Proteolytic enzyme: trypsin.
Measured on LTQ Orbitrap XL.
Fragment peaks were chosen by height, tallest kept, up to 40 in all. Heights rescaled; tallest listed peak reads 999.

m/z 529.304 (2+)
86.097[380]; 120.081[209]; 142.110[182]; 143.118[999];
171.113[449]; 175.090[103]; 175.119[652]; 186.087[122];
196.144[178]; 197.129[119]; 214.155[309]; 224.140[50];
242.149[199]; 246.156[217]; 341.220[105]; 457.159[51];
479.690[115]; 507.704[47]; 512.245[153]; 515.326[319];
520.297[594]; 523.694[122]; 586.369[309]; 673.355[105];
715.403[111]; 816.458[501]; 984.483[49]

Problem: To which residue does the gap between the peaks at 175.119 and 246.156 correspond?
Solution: Observed 71.037, residue mass 71.037, matched to alanine (A).

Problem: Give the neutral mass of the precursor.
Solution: 1056.593 Da, where the mass equals 2 times (m/z − 1.00728).

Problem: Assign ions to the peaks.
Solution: 175.12 = y1, 246.16 = y2, 515.33 = y5, 586.37 = y6, 715.40 = y7, 816.46 = y8, 242.15 = b2, 224.14 = b2-H2O, 214.16 = a2, 520.30 = precursor-H2O++, 341.22 = int(AGVL), 86.10 = imm L/I

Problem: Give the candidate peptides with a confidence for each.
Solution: QLTEAGVLAR (confidence 0.99)